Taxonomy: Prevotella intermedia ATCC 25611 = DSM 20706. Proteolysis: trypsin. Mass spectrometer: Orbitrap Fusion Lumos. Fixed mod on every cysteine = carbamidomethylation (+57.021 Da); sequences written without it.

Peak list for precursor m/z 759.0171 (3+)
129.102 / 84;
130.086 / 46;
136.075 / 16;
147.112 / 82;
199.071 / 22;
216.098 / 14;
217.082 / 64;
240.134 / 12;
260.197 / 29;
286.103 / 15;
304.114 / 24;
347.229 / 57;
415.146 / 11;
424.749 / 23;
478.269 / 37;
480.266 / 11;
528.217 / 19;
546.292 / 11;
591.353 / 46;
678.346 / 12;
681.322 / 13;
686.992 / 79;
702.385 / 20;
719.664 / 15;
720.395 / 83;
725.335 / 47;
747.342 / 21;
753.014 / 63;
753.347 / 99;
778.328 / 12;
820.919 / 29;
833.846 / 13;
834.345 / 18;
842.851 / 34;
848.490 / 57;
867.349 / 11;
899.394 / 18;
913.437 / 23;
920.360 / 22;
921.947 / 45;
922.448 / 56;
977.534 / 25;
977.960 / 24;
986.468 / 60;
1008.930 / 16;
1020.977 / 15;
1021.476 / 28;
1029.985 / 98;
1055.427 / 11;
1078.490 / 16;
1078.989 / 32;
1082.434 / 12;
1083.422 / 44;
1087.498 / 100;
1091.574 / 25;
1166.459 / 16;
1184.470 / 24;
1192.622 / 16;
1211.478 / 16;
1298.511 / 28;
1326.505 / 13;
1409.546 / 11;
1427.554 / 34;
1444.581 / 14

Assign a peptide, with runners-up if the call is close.
- TN(+0.98)SESDREYTNEKELMSLK | 99%

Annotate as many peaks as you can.
y18 2+: 1087.498
parent-NH3 3+: 753.347
y17 2+: 1029.985
y1-H2O: 129.102
y6: 720.395
y1: 147.112
y17 3+: 686.992
b2: 217.082
parent-H2O 3+: 753.014
y16 2+: 986.468
y7: 848.490
y3: 347.229
y15 2+ iso1: 922.448
y18 3+: 725.335
y1-NH3: 130.086
y5: 591.353
y15 2+: 921.947
b9: 1083.422
y4: 478.269
b12: 1427.554
b14 2+: 842.851
y18-NH3 2+: 1078.989
y2: 260.197
y13 2+: 820.919
b11: 1298.511
y17-NH3 2+: 1021.476
y9: 1091.574
y8: 977.534
y16-NH3 2+: 977.960
b3: 304.114
b10: 1184.470
y7 2+: 424.749
y15-NH3 2+: 913.437
b8: 920.360
b2-H2O: 199.071
y6-H2O: 702.385
b14-H2O 2+ iso1: 834.345
b15 2+: 899.394
b10-H2O: 1166.459
immonium Y: 136.075
y10: 1192.622
y18-H2O 2+: 1078.490
y17-H2O 2+: 1020.977
b3-H2O: 286.103
internal TN: 216.098
b14-H2O 2+: 833.846
y11 2+: 678.346
b13 2+: 778.328
y8-H2O 2+: 480.266
y9 2+: 546.292
b12-H2O: 1409.546
a9: 1055.427
b4-H2O: 415.146